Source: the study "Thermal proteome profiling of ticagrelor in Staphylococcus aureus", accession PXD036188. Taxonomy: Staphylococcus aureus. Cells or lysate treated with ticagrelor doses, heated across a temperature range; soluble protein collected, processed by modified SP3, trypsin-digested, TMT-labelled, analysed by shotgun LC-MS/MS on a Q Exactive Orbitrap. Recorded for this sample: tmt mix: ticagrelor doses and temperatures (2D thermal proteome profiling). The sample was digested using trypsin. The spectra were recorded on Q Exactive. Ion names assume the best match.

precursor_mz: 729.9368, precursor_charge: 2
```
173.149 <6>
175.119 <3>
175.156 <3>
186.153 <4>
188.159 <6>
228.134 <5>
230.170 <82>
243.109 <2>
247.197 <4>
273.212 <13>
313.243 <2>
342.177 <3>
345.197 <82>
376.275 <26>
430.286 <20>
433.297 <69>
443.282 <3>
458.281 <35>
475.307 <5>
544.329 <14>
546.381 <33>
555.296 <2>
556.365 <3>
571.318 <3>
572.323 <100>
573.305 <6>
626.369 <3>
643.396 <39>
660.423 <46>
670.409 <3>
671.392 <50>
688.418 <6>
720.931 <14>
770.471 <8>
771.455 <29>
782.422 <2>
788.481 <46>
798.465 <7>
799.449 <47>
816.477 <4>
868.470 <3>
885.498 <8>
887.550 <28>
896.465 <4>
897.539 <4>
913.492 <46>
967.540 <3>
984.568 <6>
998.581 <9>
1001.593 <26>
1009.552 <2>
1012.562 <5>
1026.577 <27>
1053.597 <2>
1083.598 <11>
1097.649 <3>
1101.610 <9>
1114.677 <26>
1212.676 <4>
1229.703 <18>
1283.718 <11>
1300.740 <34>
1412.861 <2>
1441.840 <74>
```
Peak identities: y1 (376.275); y2 (433.297); y3 (546.381); y4 (660.423); y5 (788.481); y6 (887.550); y7 (1001.593); y8 (1114.677); b1 (345.197); b2 (458.281); b3 (572.323); b4 (671.392); b5 (799.449); b6 (913.492); b7 (1026.577); b8 (1083.598); y4-NH3 (643.396); y5-NH3 (771.455); y7-NH3 (984.568); y8-NH3 (1097.649); b3-NH3 (555.296); b5-NH3 (782.422); b6-NH3 (896.465); b7-NH3 (1009.552); a2 (430.286); a3 (544.329); a6 (885.498); a7 (998.581); parent-H2O++ (720.931); internal LN (228.134); internal QN (243.109); internal NVQ (342.177); intact tag (230.170)
What it could be:
* [+229.1629]-DLNVQNLGK[+229.1629] [99%]
Modifications: a TMT 6/10/11-plex tag on the N-terminus and a TMT 6/10/11-plex tag on K9; Error: -1.2 ppm; Bond coverage: 8 of 8; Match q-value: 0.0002; Measured neutral mass: 1457.859 Da; Stretches of unproven order: none